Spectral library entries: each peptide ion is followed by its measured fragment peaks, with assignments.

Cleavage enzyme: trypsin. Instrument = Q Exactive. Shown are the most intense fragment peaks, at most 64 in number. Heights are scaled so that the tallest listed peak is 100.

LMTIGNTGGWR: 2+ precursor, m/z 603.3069
(159.076, 3)[int TG]  (159.091, 4)[W immonium]  (169.133, 67)  (175.118, 11)[y1+]
(177.101, 4)  (180.101, 3)  (185.164, 4)  (187.143, 33)[int TI-CO]
(197.128, 10)[int TI-H2O]  (205.097, 5)  (213.159, 4)  (215.084, 4)[int MT-H2O]
(215.138, 16)[int TI]  (217.097, 3)  (217.136, 54)[a2+]  (225.122, 3)
(233.094, 9)[int MT]  (233.164, 3)  (235.107, 4)  (243.131, 4)
(245.131, 31)[b2+]  (258.144, 3)  (263.101, 10)  (275.170, 4)
(278.113, 5)  (300.175, 4)  (302.152, 5)  (328.167, 21)[b3-H2O+]
(329.216, 4)  (344.171, 3)[y2-NH3+]  (346.177, 17)[b3+]  (376.218, 5)
(401.194, 3)[y3-NH3+]  (413.257, 7)  (416.205, 4)  (418.218, 4)[y3+]
(475.240, 10)[y4+]  (527.320, 8)  (558.273, 3)[y5-H2O+]  (572.279, 35)
(576.288, 10)[y5+]  (612.406, 3)  (640.400, 5)  (690.325, 14)[y6+]
(729.344, 4)[y7-H2O+]  (730.323, 10)[y7-NH3+]  (731.366, 5)[b7+]  (734.355, 3)
(743.369, 3)  (747.349, 100)[y7+]  (785.439, 9)  (830.401, 6)
(831.404, 18)  (860.435, 34)[y8+]  (894.458, 4)  (914.484, 5)
(917.459, 4)  (929.476, 3)  (943.472, 3)[y9-H2O+]  (944.471, 8)
(945.462, 3)  (961.481, 68)[y9+]  (1023.511, 3)  (1092.519, 9)[y10+]
Certainty: 0.99

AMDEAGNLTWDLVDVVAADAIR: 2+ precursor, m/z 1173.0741
(159.090, 4)[W immonium]  (172.069, 3)[int GN]  (175.088, 4)[a2+]  (175.117, 20)[y1+]
(201.084, 3)[int EA]  (203.083, 4)[b2+]  (243.106, 3)[int AGN]  (245.075, 19)[int DE]
(247.072, 4)[int MD]  (258.106, 3)[int EAG]  (288.200, 4)[y2+]  (316.111, 22)[int DEA]
(318.109, 14)[b3+]  (328.192, 3)  (359.236, 50)[y3+]  (372.149, 3)[int EAGN]
(376.113, 4)[int MDE]  (387.148, 9)  (403.158, 4)[int TWD]  (419.156, 4)[a4+]
(429.140, 3)[b4-H2O+]  (440.212, 4)  (445.237, 3)  (447.152, 12)[b4+]
(457.244, 3)  (467.222, 3)  (474.261, 17)[y4+]  (500.174, 3)[b5-H2O+]
(518.182, 3)[b5+]  (545.297, 18)[y5+]  (575.201, 3)[b6+]  (600.261, 4)
(616.335, 51)[y6+]  (644.227, 4)  (672.225, 13)[b7-NH3+]  (689.243, 4)[b7+]
(715.402, 34)[y7+]  (730.333, 3)  (757.307, 3)  (785.311, 12)[b8-NH3+]
(802.329, 18)[b8+]  (814.470, 39)[y8+]  (885.370, 5)[b9-H2O+]  (886.357, 12)[b9-NH3+]
(903.372, 5)[b9+]  (929.495, 55)[y9+]  (946.382, 3)  (1028.565, 39)[y10+]
(1054.426, 4)  (1063.518, 4)[y20-NH3++]  (1141.645, 48)[y11+]  (1142.664, 22)
(1143.643, 5)  (1256.669, 57)[y12+]  (1442.750, 78)[y13+]  (1543.796, 94)[y14+]
(1544.799, 100)[y14+ isotope]  (1656.876, 22)[y15+]  (1657.882, 28)[y15+ isotope]  (1770.917, 8)[y16+]
(1771.933, 12)[y16+ isotope]  (1827.975, 19)  (1828.943, 25)  (1899.952, 9)
Certainty: 0.99

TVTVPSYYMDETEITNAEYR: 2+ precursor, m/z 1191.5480
(165.999, 3)  (173.127, 36)[a2+]  (175.118, 5)[y1+]  (181.096, 3)
(185.091, 4)[int PS]  (201.122, 43)[b2+]  (258.144, 5)  (278.065, 3)
(284.158, 78)[b3-H2O+]  (302.169, 39)[b3+]  (330.143, 5)[int PSY-H2O]  (338.180, 8)[y2+]
(348.152, 7)[int PSY]  (355.231, 4)  (383.226, 21)[b4-H2O+]  (483.214, 5)
(511.216, 5)[int PSYY]  (652.302, 5)[y5+]  (753.347, 16)[y6+]  (866.434, 16)[y7+]
(991.438, 5)[y16++]  (992.418, 5)  (1096.513, 11)[y9+]  (1209.305, 5)
(1225.558, 20)[y10+]  (1249.937, 5)  (1340.586, 19)[y11+]  (1471.637, 23)[y12+]
(1634.697, 20)[y13+]  (1636.732, 6)  (1885.772, 12)  (1981.853, 65)[y16+]
(1982.841, 100)[y16+ isotope]  (1983.820, 55)
Certainty: 0.99

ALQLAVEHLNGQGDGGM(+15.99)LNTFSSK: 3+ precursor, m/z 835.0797
(157.133, 87)[a2+]  (185.127, 63)[b2+]  (197.128, 13)  (214.154, 21)[int LQ-CO]
(234.143, 28)[y2+]  (242.148, 34)[int LQ]  (256.164, 7)  (267.108, 12)[int EH]
(285.191, 7)[a3+]  (296.160, 7)[b3-NH3+]  (313.185, 100)[b3+]  (321.175, 58)[y3+]
(366.172, 11)  (380.191, 9)[int EHL]  (384.223, 9)  (426.270, 16)[b4+]
(437.211, 13)[int AVEH]  (468.243, 35)[y4+]  (497.304, 14)[b5+]  (522.301, 10)
(550.294, 26)  (569.290, 33)[y5+]  (661.325, 8)  (663.379, 10)
(683.332, 41)[y6+]  (778.397, 9)  (796.417, 31)[y7+]  (849.415, 9)
(862.467, 8)[b8+]  (890.409, 10)  (943.454, 8)[y8+]  (945.471, 9)
(962.493, 7)  (963.469, 8)  (972.471, 7)  (993.496, 18)[y10-CH4SO+]
(995.472, 10)  (1000.474, 10)[y9+]  (1004.460, 13)  (1007.470, 8)
(1007.976, 12)  (1021.462, 7)  (1030.968, 8)[y20-NH3++]  (1031.476, 15)[y20-NH3++ isotope]
(1039.483, 28)[y20++]  (1057.494, 28)[y10+]  (1064.021, 9)[y21-CH4SO++]  (1087.510, 10)[y21-NH3++]
(1089.602, 9)[b10+]  (1090.581, 10)  (1096.019, 13)[y21++]  (1096.519, 26)[y21++ isotope]
(1108.519, 7)[y11-CH4SO+]  (1110.537, 7)  (1151.555, 12)  (1165.557, 16)
(1172.512, 8)[y11+]  (1229.542, 30)[y12+]  (1274.682, 10)[b12+]  (1350.632, 7)
(1414.622, 10)[y14+]  (1464.674, 10)[y15-CH4SO+]  (1528.660, 13)[y15+]  (1641.764, 7)
Certainty: 0.99

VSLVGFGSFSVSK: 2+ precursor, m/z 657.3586
(155.080, 4)  (159.091, 5)  (159.112, 14)[a2+]  (166.086, 12)
(169.096, 14)[b2-H2O+]  (171.076, 4)  (171.111, 5)  (173.128, 19)[int SL-CO]
(175.118, 19)  (177.101, 4)  (183.111, 4)[int SL-H2O]  (183.148, 12)
(185.127, 7)  (185.164, 34)[int LV-CO]  (187.106, 32)[b2+]  (197.127, 5)
(198.087, 4)  (199.070, 6)  (199.180, 5)  (201.122, 28)[int SL]
(213.158, 11)[int LV]  (215.138, 4)  (216.077, 4)  (216.097, 78)
(226.117, 4)  (227.174, 5)  (229.117, 6)  (234.144, 18)[y2+]
(244.128, 4)  (246.179, 4)  (268.164, 4)  (271.141, 5)
(282.180, 84)[b3-H2O+]  (284.123, 6)  (298.140, 4)  (300.191, 31)[b3+]
(315.165, 14)  (333.210, 6)[y3+]  (339.201, 4)  (357.212, 4)[int SLVG]
(359.262, 4)  (367.158, 5)  (371.263, 8)  (384.184, 7)
(420.240, 19)[y4+]  (430.302, 6)  (476.210, 4)  (521.195, 4)
(549.319, 4)  (614.420, 5)  (616.313, 4)  (654.336, 5)[y6+]
(711.366, 33)[y7+]  (809.469, 5)  (814.496, 18)  (858.431, 21)[y8+]
(913.568, 7)  (915.453, 100)[y9+]  (970.498, 5)  (1000.603, 35)
(1014.521, 29)[y10+]  (1015.510, 23)  (1025.533, 7)  (1099.664, 7)
Certainty: 0.99